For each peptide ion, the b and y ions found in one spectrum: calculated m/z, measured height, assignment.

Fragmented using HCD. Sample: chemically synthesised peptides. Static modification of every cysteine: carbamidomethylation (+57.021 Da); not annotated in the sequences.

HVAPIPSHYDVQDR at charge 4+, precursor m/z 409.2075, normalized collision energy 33
175.119/281 [y1]
203.116/19 [b4(2+)]
237.135/224 [b2]
308.172/1000 [b3]
372.840/15 [y9(3+)]
405.224/228 [b4]
418.204/133 [y3]
466.715/449 [y7(2+)]
487.237/7 [b13(3+)]
510.231/226 [y8(2+)]
517.273/299 [y4]
558.757/270 [y9(2+)]
632.300/325 [y5]
702.393/9 [b7]
795.363/562 [y6]
932.422/71 [y7]
1019.454/67 [y8]

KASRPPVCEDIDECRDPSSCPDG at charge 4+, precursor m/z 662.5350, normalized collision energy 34
191.066/51 [y2]
200.139/32 [b2]
288.119/1000 [y3]
368.727/22 [b7(2+)]
443.272/60 [b4]
448.150/54 [y4]
448.742/57 [b8(2+)]
513.263/59 [b9(2+)]
570.777/381 [b10(2+)]
627.319/104 [b11(2+)]
643.625/121 [b16(3+)]
675.975/28 [b17(3+)]
684.832/104 [b12(2+)]
704.986/111 [b18(3+)]
733.997/69 [b19(3+)]
736.446/30 [b7]
787.340/20 [b20(3+)]
907.420/29 [b15(2+)]
964.933/123 [b16(2+)]
1013.459/20 [b17(2+)]
1025.520/22 [b9]
1056.975/44 [b18(2+)]
1100.491/54 [b19(2+)]
1140.547/45 [b10]

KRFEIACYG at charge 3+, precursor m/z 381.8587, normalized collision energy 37
239.103/176 [y2]
281.161/128 [b4(2+)]
285.203/84 [b2]
337.703/189 [b5(2+)]
373.221/85 [b6(2+)]
432.272/40 [b3]
561.314/1000 [b4]
674.398/366 [b5]
745.436/436 [b6]

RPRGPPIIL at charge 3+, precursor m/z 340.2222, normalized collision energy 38
132.102/436 [y1]
205.635/62 [b3(2+)]
234.146/291 [b4(2+)]
245.186/21 [y2]
254.161/78 [b2]
282.672/553 [b5(2+)]
331.198/1000 [b6(2+)]
387.740/92 [b7(2+)]
410.262/23 [b3]
467.284/32 [b4]
661.389/83 [b6]
774.473/25 [b7]